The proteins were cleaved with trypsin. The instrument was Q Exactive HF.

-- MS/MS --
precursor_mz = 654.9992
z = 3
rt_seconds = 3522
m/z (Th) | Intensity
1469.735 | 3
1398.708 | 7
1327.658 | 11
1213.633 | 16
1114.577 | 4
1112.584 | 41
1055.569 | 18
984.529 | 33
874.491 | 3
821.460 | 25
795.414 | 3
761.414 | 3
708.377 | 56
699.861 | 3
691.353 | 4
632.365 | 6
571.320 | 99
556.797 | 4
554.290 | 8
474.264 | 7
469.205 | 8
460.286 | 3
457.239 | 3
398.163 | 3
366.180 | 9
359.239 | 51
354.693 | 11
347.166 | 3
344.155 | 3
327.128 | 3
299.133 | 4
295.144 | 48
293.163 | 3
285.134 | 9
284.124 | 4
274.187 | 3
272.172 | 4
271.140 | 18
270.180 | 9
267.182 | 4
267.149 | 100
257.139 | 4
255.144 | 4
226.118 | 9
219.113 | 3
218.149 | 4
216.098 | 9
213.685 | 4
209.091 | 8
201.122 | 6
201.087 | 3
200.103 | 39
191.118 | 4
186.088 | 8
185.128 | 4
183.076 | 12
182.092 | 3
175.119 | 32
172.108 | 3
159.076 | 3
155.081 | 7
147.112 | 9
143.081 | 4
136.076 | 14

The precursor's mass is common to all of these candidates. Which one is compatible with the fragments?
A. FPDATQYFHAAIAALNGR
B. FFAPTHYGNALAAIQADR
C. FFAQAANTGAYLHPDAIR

Candidate C. Count the b and y ions that match: 1 for A, 3 for B and 18 for C.

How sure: almost certain, 99%
Peak annotations: 136.076 = Imm-Y, 143.081 = internal AA, 159.076 = internal TG, 172.108 = internal AQ-CO, 175.119 = y1, 185.128 = internal AI, 186.088 = internal AN, 191.118 = internal FA-CO, 200.103 = internal AQ, 216.098 = internal NT, 219.113 = internal FA, 267.149 = a2, 271.140 = internal AQA, 284.124 = internal PDA, 295.144 = b2, 344.155 = internal ANTG, 354.693 = y6++, 359.239 = y3, 366.180 = b3, 457.239 = y4-NH3, 474.264 = y4, 554.290 = y5-NH3, 556.797 = y10++, 571.320 = y5, 691.353 = y6-NH3, 699.861 = y13++, 708.377 = y6, 821.460 = y7, 984.529 = y8, 1055.569 = y9, 1112.584 = y10, 1213.633 = y11, 1327.658 = y12, 1398.708 = y13, 1469.735 = y14